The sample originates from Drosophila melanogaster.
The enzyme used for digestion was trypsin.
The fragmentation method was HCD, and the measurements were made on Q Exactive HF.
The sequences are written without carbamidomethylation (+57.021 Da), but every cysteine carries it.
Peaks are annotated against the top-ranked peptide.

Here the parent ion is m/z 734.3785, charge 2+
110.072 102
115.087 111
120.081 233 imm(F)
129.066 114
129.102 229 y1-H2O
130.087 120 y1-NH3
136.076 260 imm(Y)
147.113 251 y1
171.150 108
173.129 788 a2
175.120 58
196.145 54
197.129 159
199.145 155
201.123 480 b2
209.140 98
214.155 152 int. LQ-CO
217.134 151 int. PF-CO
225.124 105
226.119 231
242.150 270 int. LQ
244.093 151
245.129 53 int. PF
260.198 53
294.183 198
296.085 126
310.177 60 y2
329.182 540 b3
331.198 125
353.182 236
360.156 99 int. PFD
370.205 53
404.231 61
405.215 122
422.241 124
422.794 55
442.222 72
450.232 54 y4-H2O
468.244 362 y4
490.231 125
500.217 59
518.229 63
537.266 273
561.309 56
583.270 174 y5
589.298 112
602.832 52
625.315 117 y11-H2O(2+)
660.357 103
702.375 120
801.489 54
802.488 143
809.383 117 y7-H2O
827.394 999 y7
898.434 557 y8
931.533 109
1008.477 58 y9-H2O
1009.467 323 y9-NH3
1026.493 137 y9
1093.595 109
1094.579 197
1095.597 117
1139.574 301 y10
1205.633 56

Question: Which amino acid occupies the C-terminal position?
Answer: K, lysine.

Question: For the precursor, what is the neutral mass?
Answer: 1466.742 Da, the result of (m/z minus 1.00728) times 2.

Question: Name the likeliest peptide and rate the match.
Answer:
1. SLQLQAPFDGTYK	99%

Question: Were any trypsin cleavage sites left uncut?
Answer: Count: 0.

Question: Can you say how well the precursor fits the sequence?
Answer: The error is +1.3 ppm relative to the theoretical m/z of 734.3775.